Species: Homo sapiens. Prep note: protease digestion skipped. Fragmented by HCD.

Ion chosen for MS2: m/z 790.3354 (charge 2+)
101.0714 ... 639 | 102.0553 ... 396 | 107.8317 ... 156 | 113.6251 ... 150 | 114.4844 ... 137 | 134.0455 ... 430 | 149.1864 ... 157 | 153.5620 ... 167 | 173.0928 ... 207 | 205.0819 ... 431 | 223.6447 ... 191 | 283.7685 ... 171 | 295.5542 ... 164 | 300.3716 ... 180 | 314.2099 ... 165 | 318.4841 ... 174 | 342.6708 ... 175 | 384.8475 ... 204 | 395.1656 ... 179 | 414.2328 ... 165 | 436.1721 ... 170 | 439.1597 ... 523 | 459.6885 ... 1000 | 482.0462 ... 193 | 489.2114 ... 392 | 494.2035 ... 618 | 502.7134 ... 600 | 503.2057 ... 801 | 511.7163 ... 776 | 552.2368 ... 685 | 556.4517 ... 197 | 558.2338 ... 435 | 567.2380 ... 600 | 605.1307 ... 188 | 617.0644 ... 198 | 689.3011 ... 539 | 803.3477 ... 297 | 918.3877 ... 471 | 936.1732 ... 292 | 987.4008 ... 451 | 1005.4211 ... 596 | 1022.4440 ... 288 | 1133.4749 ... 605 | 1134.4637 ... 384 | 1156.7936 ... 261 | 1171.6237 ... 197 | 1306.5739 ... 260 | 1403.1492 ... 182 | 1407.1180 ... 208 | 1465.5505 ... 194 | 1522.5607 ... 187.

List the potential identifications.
{"[+42.0106]-SGDHLHNDSQIEAD": "99%"}

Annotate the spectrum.
101.0714  imm. Q
102.0553  a1
134.0455  y1
205.0819  y2
439.1597  b4
459.6885  b8 2+
494.2035  b9-H2O 2+
503.2057  b9 2+
552.2368  b5
558.2338  y5-NH3
567.2380  b10 2+
689.3011  b6
803.3477  b7
918.3877  b8
987.4008  b9-H2O
1005.4211  b9
1133.4749  b10